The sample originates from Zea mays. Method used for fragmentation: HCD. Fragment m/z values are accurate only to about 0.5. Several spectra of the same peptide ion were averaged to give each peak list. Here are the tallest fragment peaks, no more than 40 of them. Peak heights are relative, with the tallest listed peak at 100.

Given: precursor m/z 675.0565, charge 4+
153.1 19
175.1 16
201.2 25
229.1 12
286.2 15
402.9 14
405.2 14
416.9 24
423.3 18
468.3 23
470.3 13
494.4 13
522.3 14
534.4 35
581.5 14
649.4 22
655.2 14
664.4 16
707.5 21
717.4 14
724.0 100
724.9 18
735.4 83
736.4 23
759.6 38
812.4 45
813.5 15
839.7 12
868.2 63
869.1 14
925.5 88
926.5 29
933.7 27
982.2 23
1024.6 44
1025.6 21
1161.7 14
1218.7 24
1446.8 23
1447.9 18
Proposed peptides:
1) AN(+0.98)SGHPGLPMGC(+57.02)APMGHVLYDEVMR, 99%
PTMs: deamidation on N2 and carbamidomethylation on C12
Formula: C114H177N33O35S4
Explained intensity: 82%
Bond coverage: 16 of 24
Protein match: Transketolase, chloroplastic (Q7SIC9)
Protein positions: 34-58
Protein's organism: Zea mays
Order not fixed by the main ion series: A1-H5, P6-L8, P14-M15, V23-M24
Identified fragments: 175.1 y(1), 405.2 y(3), 416.9 b(9)^2+, 468.3 b(5), 534.4 y(4), 581.5 y(9)^2+, 649.4 y(5), 655.2 y(17)^3+, 707.5 a(8), 717.4 b(8)-18, 724.0 y(12)^2+, 735.4 b(8), 736.4 b(8) M+1, 759.6 y(13)^2+, 812.4 y(6), 813.5 y(6) M+1, 839.7 y(14)^2+, 868.2 y(15)^2+, 925.5 y(7), 926.5 y(7) M+1, 933.7 y(16)^2+, 982.2 y(17)^2+, 1024.6 y(8), 1025.6 y(8) M+1, 1161.7 y(9), 1218.7 y(10), 1446.8 y(12), 1447.9 y(12) M+1